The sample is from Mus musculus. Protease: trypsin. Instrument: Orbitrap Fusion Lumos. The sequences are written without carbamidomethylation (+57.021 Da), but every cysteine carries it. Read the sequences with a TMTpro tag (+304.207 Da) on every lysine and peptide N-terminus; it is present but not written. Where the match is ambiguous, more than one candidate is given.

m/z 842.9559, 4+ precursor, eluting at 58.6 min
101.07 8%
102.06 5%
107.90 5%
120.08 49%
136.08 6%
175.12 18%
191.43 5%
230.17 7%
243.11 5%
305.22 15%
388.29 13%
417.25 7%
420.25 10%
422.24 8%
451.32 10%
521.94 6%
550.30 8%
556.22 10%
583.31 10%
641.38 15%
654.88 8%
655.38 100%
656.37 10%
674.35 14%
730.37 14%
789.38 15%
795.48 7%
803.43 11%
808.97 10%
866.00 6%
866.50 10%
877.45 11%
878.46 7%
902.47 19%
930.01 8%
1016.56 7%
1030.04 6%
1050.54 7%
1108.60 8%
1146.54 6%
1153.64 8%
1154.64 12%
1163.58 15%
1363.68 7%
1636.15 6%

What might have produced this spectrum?
DYFFKPPINQFSLNFLDQELER, high, 99%

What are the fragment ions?
655.38 [b5^2+], 120.08 [Imm-F], 902.47 [y7], 175.12 [y1], 789.38 [y6], 305.22 [tag ion], 1163.58 [y9], 674.35 [y5], 730.37 [b3], 877.45 [b4], 808.97 [b8^2+], 866.50 [b9^2+ M+1], 583.31 [b2], 420.25 [b1], 422.24 [internal PPIN], 550.30 [internal PPINQ], 101.07 [Imm-Q], 930.01 [b10^2+], 1363.68 [y11], 417.25 [y3], 1146.54 [y9-NH3], 136.08 [Imm-Y], 866.00 [b9^2+], 102.06 [Imm-E], 243.11 [internal NQ]